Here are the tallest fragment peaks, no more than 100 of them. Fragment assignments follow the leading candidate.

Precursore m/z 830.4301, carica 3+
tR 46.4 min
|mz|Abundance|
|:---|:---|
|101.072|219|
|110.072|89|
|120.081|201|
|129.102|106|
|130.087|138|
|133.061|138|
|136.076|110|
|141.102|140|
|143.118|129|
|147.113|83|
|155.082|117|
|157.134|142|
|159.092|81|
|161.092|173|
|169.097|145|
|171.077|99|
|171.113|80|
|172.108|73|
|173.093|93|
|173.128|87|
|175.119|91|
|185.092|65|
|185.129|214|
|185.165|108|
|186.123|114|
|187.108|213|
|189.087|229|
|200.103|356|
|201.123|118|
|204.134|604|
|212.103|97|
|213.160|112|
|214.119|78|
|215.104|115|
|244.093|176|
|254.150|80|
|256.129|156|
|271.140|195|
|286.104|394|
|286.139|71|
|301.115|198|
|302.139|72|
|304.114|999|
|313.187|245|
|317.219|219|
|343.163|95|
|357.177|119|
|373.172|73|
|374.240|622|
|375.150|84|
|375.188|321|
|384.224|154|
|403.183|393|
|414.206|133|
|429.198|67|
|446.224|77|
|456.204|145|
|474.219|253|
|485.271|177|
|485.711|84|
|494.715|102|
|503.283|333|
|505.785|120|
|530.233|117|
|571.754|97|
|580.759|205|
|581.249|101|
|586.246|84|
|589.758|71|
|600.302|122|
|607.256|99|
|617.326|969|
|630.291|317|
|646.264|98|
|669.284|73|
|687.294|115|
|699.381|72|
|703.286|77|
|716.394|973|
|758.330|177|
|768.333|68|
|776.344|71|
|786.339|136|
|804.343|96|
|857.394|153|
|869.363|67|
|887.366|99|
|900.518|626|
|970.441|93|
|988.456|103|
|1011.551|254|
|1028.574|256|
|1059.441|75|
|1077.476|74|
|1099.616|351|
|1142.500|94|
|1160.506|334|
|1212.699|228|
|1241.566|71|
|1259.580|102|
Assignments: 204.134 = y1 +K(cam) | 317.219 = y2 +L | 374.240 = y3 +G | 503.283 = y4 +E | 617.326 = y5 +N | 716.394 = y6 +V | 900.518 = y8 +AI | 1028.574 = y9 +Q | 1099.616 = y10 +A | 1212.699 = y11 +L | 189.087 = b2 +TS | 304.114 = b3 +D | 403.183 = b4 +V | 474.219 = b5 +A | 646.264 = b7 +GD | 703.286 = b8 +G | 804.343 = b9 +T | 1077.476 = b12 +TTA | 186.123 = y1-H2O | 187.108 = y1-NH3 | 485.271 = y4-H2O | 600.302 = y5-NH3 | 1011.551 = y9-NH3 | 505.785 = y9-H2O++ | 171.077 = b2-H2O | 286.104 = b3-H2O | 1160.506 = b13-H2O | 1259.580 = b14-H2O | 161.092 = a2 | 375.188 = a4 | 446.224 = a5 | 776.344 = a9 | 143.118 = int(VA-CO) | 155.082 = int(TA-H2O) | 157.134 = int(LA-CO) | 171.113 = int(VA) | 172.108 = int(AQ-CO) | 173.093 = int(TA) | 173.128 = int(TV-CO) | 185.129 = int(LA) | 185.165 = int(VL-CO) | 200.103 = int(AQ) | 201.123 = int(TV) | 213.160 = int(VL) | 214.119 = int(VN) | 215.104 = int(DV) | 244.093 = int(NE) | 271.140 = int(AQA) | 286.139 = int(DVA) | 301.115 = int(NEG) | 313.187 = int(LAQ) | 343.163 = int(VNE) | 373.172 = int(SDVA) | 375.150 = int(DGTT) | 384.224 = int(LAQA) | 101.072 = imm Q
Top hit: TSDVAGDGTTTATVLAQAIVNEGLK(cam)
Certainty: about even
Other possibilities: TSDVAGDGTTTATVLAQAIVNE(cam)GLK [less likely]
The fragments leave the site open.

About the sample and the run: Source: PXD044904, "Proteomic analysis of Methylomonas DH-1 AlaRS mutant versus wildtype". Source organism: Methylomonas sp. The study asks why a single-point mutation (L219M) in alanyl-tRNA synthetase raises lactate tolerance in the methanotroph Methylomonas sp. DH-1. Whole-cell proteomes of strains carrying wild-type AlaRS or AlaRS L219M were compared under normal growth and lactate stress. Protease used: trypsin. Recorded with HCD fragmentation (instrument: Q Exactive Plus).